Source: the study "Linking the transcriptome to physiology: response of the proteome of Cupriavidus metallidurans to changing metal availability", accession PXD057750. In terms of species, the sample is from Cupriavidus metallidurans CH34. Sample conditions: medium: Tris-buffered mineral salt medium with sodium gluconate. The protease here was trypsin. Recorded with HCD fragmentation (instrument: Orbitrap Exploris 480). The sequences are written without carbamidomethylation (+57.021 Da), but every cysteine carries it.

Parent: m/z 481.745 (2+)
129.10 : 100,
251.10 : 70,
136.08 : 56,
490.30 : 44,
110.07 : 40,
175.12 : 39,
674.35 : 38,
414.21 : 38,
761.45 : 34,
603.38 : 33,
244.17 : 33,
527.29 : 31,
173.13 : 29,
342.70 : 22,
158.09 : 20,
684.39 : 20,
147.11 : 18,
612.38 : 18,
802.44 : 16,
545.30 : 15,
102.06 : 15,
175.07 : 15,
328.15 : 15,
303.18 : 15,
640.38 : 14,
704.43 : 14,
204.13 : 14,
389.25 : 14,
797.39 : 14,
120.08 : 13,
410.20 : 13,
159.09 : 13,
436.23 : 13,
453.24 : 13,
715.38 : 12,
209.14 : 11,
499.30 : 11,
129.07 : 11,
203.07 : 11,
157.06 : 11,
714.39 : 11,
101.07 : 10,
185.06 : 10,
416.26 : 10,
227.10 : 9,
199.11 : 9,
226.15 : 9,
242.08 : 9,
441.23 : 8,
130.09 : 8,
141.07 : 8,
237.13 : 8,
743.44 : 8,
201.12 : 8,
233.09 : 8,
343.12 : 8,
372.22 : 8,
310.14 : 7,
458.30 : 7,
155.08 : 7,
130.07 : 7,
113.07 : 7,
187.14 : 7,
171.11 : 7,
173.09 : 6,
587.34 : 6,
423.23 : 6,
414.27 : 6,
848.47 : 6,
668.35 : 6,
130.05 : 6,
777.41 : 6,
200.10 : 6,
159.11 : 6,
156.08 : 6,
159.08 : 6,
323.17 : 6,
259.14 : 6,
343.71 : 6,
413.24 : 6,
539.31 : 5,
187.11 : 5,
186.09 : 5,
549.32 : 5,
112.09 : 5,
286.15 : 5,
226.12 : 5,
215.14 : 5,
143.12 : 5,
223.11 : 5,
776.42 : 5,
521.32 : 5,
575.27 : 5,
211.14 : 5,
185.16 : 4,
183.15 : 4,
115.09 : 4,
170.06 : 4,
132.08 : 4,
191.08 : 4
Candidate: DYPETLPK, very strong
PTMs: none; Explained intensity: 27%; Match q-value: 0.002; Precursor neutral mass: 961.475 Da; Residues whose order the peaks leave open: D1-Y2, T5-L6
Matched peaks: y1 (147.11); y2 (244.17); y4 (458.30); y5 (587.34); y6 (684.39); y6^2 (342.70); y1-H2O (129.10); y1-NH3 (130.09); y2-H2O (226.15); a2 (251.10); imm E (102.06); imm Y (136.08)
Another precursor seems to contribute: HVAQLVEENHLR, charge 3, m/z 482.26; its peaks: y1 (175.12); b2 (237.13); b4 (436.23); y4 (539.31); b5 (549.32); y5 (668.35); y6 (797.39)